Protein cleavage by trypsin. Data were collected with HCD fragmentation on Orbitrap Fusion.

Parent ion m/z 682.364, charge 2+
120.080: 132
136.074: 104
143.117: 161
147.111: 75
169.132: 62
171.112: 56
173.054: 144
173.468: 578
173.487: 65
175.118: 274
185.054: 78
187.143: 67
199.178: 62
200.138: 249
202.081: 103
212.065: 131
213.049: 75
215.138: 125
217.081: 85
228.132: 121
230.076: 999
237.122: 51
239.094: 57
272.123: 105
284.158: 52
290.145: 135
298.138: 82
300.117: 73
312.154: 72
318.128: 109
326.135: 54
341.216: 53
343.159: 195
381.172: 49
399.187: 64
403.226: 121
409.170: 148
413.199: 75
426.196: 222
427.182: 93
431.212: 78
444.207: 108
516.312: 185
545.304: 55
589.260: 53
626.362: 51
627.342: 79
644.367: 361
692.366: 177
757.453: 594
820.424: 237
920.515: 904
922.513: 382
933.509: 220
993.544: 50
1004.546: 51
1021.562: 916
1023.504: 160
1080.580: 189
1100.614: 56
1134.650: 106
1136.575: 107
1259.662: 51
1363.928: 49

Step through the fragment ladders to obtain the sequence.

Precursor at m/z 682.364 and 2+, hence neutral mass 1362.713 Da.

Reading from the C-terminal end, the y series starts at water plus a proton (19.018):
y1 175.118: +156.100 = R
y2 290.145: +115.027 = D
y3 403.226: +113.081 = L/I
y4 516.312: +113.086 = L/I
y5 644.367: +128.055 = Q
y6 757.453: +113.086 = L/I
y7 920.515: +163.062 = Y
y8 1021.562: +101.047 = T
y9 1134.650: +113.088 = L/I
From the final y ion to the full peptide (MH+): 229.07 = a mass that would fit D + N

b ladder, starting at 1.007 for a proton, read from the N-terminus:
b2 230.076: +229.069 = a mass that would fit D + N
b3 343.159: +113.083 = L/I
b4 444.207: +101.048 = T

So far the sequence reads (229.069 Da)LTYLQLLDR, with masses in place of the unread parts. Each L may be isoleucine.

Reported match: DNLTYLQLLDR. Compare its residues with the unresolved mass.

DN accounts for the 229.069 gap (calc. 229.070).
Peptide mass: 1362.714 Da (calculated).

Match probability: 99%
Peak labels: immonium Y = 136.074, y1 = 175.118, internal LT-CO = 187.143, internal NL-CO = 200.138, a2 = 202.081, b2-H2O = 212.065, b2-NH3 = 213.049, internal LT = 215.138, internal NL = 228.132, b2 = 230.076, y2 = 290.145, b3-NH3 = 326.135, b3 = 343.159, y3 = 403.226, b4-H2O = 426.196, b4-NH3 = 427.182, b4 = 444.207, y4 = 516.312, b5-H2O = 589.260, y5-H2O = 626.362, y5-NH3 = 627.342, y5 = 644.367, y6 = 757.453, y7 = 920.515, y8 = 1021.562, y9 = 1134.650